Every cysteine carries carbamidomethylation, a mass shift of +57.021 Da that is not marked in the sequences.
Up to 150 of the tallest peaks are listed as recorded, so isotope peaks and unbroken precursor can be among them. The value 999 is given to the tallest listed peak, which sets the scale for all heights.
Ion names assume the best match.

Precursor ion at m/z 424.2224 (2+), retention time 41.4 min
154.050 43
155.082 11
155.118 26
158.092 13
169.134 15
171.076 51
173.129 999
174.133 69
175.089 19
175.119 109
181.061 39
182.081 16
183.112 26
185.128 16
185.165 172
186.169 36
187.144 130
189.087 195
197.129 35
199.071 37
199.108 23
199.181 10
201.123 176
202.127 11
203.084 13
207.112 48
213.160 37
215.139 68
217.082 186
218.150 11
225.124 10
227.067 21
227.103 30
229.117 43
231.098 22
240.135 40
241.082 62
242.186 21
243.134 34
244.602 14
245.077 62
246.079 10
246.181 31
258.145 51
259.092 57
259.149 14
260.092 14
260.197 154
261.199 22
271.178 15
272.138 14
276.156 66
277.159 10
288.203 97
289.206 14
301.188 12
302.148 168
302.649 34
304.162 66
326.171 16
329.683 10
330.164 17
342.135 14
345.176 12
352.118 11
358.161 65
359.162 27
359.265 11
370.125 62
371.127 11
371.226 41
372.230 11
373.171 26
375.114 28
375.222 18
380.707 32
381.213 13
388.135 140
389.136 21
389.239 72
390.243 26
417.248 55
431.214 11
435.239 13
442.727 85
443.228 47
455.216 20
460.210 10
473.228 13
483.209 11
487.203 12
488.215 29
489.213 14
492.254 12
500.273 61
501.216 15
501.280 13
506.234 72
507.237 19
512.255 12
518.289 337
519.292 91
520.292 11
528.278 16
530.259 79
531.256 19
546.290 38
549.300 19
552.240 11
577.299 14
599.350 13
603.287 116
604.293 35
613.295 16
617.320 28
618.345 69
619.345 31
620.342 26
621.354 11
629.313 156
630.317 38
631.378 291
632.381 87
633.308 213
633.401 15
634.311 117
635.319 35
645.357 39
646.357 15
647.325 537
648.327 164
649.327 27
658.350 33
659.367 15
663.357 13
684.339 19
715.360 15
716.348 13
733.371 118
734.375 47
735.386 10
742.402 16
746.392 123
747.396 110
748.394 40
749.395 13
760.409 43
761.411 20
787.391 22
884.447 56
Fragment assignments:
173.13  a2
647.33  y5
201.12  b2
648.33  y5 13C
629.31  y5-H2O
260.20  y2
388.14  internal-EEE
389.24  y3
174.13  a2 13C
370.13  internal-EEE-H2O
500.27  y4-H2O
760.41  y6
371.23  y3-H2O
630.32  y5-H2O 13C
380.71  y6++
649.33  y5 13C2
390.24  y3 13C
183.11  b2-H2O
261.20  y2 13C
242.19  y2-H2O
389.14  internal-EEE 13C
761.41  y6 13C
330.16  b3
742.40  y6-H2O
501.22  internal-LEEE
501.28  y4-H2O 13C
202.13  b2 13C
371.13  internal-EEE-H2O 13C
372.23  y3-H2O 13C
Potential peptides:
1. SLEEEIK (prob. 95%)
PTMs: none; Error: -3.8 ppm; Explained intensity: 35%; Bonds covered: 5 of 6; Precursor neutral mass: 846.430 Da

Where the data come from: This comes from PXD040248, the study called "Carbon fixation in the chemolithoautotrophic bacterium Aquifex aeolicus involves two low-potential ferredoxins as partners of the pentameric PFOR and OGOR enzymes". The biological material was derived from Aquifex aeolicus. Conditions of this sample: strain: VF5; material: cells; medium: SME mineral medium with thiosulfate under H2/CO2; time: late exponential phase; extract: total protein extract (5% SDS), S-Trap digestion. Proteolysis: trypsin. Instrument = Q Exactive; fragmentation = HCD.